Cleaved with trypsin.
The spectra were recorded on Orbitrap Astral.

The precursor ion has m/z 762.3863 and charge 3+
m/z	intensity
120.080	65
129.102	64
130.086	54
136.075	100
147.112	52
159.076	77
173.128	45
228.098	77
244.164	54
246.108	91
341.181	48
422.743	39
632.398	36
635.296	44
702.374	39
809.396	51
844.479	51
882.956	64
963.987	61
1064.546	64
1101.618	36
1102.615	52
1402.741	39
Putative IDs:
1. TGSLYAYQHYGVTPDILTSAK [0.90]
Molecular formula: C104H157N25O33
Monoisotopic mass: 2284.1376 Da
Precursor error: -0.2 ppm
Explained intensity: 60%
Bonds covered: 7 of 20
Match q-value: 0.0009
Precursor neutral mass: 2284.137 Da
Order not fixed by the main ion series: T1-G2, Y5-Y10, G11-T13, P14-D15, I16-A20
Ions assigned: immonium Y at 136.08, b3 at 246.11, b2 at 159.08, b3-H2O at 228.10, y1-H2O at 129.10, y17^2+ at 963.99, y1-NH3 at 130.09, y1 at 147.11, y8 at 844.48, b4-H2O at 341.18, y8^2+ at 422.74, y11 at 1101.62, y6 at 632.40